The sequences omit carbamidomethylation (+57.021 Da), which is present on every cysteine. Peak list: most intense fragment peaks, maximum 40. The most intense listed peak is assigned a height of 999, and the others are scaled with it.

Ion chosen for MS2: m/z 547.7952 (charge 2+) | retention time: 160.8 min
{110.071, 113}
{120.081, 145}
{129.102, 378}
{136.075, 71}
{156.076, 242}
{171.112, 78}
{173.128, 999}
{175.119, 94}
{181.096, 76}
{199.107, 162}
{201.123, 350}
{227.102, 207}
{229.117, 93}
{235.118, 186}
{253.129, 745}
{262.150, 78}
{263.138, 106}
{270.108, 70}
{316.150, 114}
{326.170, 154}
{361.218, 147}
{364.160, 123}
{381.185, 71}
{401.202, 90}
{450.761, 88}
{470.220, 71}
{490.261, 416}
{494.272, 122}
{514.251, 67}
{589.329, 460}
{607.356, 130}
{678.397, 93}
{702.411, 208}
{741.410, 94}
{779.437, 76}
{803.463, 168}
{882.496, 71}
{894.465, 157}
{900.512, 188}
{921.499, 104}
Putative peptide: SLDTALLQPH - high, 99%
Modifications: none
Formula: C48H79N13O16
Monoisotopic mass: 1093.5768 Da
Precursor mass error: -0.8 ppm
Cleavages seen: 8 of 9
Precursor neutral mass: 1093.576 Da
Residues whose order the peaks leave open: S1-L2
Peaks accounted for: immonium H at 110.071; y1 at 156.076; a2 at 173.128; b2 at 201.123; int. LD at 229.117; y2-H2O at 235.118; y2 at 253.129; b3 at 316.150; y3-NH3 at 364.160; y3 at 381.185; int. LDTA at 401.202; b5-H2O at 470.220; y4 at 494.272; y5 at 607.356; y6 at 678.397; y7 at 779.437; y8 at 894.465; b9-H2O at 921.499

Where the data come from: Organism: Homo sapiens. Experimental condition: fraction: 05. Fragmentation was carried out by HCD.